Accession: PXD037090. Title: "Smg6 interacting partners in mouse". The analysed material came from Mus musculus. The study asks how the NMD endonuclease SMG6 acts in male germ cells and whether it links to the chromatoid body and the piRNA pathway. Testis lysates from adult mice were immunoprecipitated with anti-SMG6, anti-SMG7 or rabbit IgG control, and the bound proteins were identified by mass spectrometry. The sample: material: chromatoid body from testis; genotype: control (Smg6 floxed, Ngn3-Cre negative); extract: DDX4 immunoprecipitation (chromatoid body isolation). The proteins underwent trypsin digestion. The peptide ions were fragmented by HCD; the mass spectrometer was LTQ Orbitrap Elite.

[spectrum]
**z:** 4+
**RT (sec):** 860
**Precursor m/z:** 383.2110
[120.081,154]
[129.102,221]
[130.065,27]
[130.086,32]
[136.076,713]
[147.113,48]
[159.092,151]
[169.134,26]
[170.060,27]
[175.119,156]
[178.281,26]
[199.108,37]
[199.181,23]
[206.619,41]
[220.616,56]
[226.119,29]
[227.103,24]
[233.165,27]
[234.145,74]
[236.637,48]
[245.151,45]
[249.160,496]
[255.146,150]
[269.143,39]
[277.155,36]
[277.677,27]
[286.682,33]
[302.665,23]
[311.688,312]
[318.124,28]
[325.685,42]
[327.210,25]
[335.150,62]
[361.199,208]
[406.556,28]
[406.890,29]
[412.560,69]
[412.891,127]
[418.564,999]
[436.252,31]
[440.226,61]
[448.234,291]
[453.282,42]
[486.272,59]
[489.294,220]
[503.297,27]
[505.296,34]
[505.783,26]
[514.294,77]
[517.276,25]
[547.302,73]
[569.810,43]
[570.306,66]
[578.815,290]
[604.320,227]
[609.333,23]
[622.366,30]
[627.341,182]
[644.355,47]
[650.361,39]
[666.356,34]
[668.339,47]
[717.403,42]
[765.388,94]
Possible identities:
- YIPERGPLDKWR (0.99)
Elemental formula: C71H108N20O18; Theoretical neutral mass: 1528.8150 Da; Intensity explained: 61%; Backbone bonds with an ion: 8 of 11; Protein: Large ribosomal subunit protein uL16-like (Rpl10l, P86048); Residues: 199-210; Protein's organism: Mus musculus; Precursor neutral mass: 1528.815 Da; Order not fixed by the main ion series: Y1-I2, R5-P7
Explained peaks:
- 175.119: y1
- 361.199: y2
- 489.294: y3
- 245.151: y3²⁺
- 604.320: y4
- 302.665: y4²⁺
- 717.403: y5
- 514.294: y8²⁺
- 578.815: y9²⁺
- 627.341: y10²⁺
- 418.564: y10³⁺
- 277.155: b2
- 236.637: y3-NH3²⁺
- 505.783: y8-NH3²⁺
- 569.810: y9-H2O²⁺
- 570.306: y9-NH3²⁺
- 249.160: a2
- 199.108: internal PE-CO
- 227.103: internal PE
- 440.226: internal PERG
- 650.361: internal PERGPL
- 136.076: imm. Y
- 159.092: imm. W